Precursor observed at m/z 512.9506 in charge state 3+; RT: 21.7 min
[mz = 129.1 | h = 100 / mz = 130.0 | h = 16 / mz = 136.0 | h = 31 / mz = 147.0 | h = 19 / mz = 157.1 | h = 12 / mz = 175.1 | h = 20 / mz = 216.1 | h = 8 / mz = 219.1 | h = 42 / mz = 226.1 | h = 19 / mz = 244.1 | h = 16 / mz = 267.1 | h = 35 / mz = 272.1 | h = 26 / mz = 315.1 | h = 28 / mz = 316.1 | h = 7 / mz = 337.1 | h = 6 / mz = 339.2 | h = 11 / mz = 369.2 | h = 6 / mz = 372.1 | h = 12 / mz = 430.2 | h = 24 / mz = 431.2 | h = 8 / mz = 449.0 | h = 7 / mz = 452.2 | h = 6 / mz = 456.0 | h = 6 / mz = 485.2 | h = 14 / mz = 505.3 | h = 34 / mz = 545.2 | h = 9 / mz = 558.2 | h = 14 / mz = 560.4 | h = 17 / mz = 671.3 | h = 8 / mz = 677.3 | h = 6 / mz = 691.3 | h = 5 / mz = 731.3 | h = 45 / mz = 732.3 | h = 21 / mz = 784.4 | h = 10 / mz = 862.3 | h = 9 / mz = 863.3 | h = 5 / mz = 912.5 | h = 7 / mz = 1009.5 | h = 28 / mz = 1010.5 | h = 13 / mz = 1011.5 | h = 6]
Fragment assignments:
147.0: y(1)
430.2: y(4)
216.1: y(4)^2+
558.2: y(5)
671.3: y(6)
784.4: y(7)
912.5: y(8)
1009.5: y(9)
505.3: y(9)^2+
691.3: y(12)^2+
157.1: b(2)
136.0: b(3)^2+
315.1: y(3)-H2O
560.4: y(10)-H2O^2+
545.2: b(10)-H2O^2+
372.1: a(4)
129.1: a(2) or y(1)-H2O
431.2: y(4) M+1
1010.5: y(9) M+1
Assignment: GVNEQPQIIKPGEK 99%
Mods: none
Chemical formula: C67H113N19O22
Error: -0.5 ppm
Backbone bonds with an ion: 9 of 13
Protein: Guanine nucleotide-binding protein-like 1 (gnl1.S, A0A974C4C6)
Protein's organism: Xenopus laevis
Order taken from the database: G1-V2, E4-Q5, P11-E13

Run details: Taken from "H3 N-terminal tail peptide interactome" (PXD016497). Source organism: Xenopus laevis. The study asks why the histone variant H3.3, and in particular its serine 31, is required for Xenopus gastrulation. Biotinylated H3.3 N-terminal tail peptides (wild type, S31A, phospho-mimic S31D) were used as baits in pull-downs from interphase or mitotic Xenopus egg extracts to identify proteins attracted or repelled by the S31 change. Experimental condition: material: egg extract; extract: biotinylated H3.3 N-terminal tail peptide pull-down, streptavidin beads. The digesting enzyme was trypsin. Fragmentation by HCD; spectra measured on Orbitrap Fusion. Fragment m/z values are accurate only to about 0.5.